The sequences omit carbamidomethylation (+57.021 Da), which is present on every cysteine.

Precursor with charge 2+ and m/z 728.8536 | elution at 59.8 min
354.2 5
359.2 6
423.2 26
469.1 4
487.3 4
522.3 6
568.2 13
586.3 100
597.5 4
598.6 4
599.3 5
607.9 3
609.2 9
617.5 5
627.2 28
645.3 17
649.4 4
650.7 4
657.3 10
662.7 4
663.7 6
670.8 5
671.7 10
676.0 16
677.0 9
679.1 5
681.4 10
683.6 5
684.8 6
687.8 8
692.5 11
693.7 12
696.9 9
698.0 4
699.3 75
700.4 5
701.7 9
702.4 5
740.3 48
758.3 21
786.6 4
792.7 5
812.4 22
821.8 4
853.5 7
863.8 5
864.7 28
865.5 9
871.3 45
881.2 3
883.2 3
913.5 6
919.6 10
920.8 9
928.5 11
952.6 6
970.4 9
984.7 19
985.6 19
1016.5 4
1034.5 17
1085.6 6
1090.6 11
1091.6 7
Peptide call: [Formyl]-ITEDGTLLYTM[Oxidation]R
Certainty: 85%
Close rivals: none close
Modifications: formylation on the N-terminus and oxidation on M11 | Monoisotopic mass: 1455.6915 Da | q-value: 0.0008 | Protein: Gamma-aminobutyric acid receptor subunit alpha-1 (Gabra1, P62812) | Protein's organism: Mus musculus | Observed mass: 1455.693 Da
Interpreted peaks:
354.2 5 b3-H2O
359.2 6 n/a
423.2 26 y3
469.1 4 b4-H2O
487.3 4 n/a
522.3 6 n/a
568.2 13 y4-H2O
586.3 100 y4
597.5 4 n/a
598.6 4 n/a
599.3 5 n/a
607.9 3 y10^2
609.2 9 n/a
617.5 5 n/a
627.2 28 b6-H2O
645.3 17 b6
649.4 4 n/a
650.7 4 n/a
657.3 10 n/a
662.7 4 n/a
663.7 6 n/a
670.8 5 n/a
671.7 10 n/a
676.0 16 n/a
677.0 9 n/a
679.1 5 n/a
681.4 10 y5-H2O
683.6 5 n/a
684.8 6 n/a
687.8 8 n/a
692.5 11 n/a
693.7 12 n/a
696.9 9 n/a
698.0 4 n/a
699.3 75 y5
700.4 5 y5 isotope
701.7 9 n/a
702.4 5 n/a
740.3 48 b7-H2O
758.3 21 b7
786.6 4 n/a
792.7 5 n/a
812.4 22 y6
821.8 4 n/a
853.5 7 b8-H2O
863.8 5 n/a
864.7 28 n/a
865.5 9 n/a
871.3 45 b8
881.2 3 n/a
883.2 3 n/a
913.5 6 y7
919.6 10 n/a
920.8 9 n/a
928.5 11 n/a
952.6 6 y8-H2O
970.4 9 y8
984.7 19 n/a
985.6 19 n/a
1016.5 4 b9-H2O
1034.5 17 b9
1085.6 6 y9
1090.6 11 n/a
1091.6 7 n/a

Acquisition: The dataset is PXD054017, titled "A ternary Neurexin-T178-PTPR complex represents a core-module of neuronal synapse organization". Species in the dataset: Mus musculus and Rattus norvegicus. Conditions of this sample: material: brain membrane fraction; treatment: affinity purification with anti-GBRA1; method: Orbitrap Elite, CID top10. The proteins had been digested by trypsin. Low-resolution MS/MS; allow 0.5 m/z on fragment masses.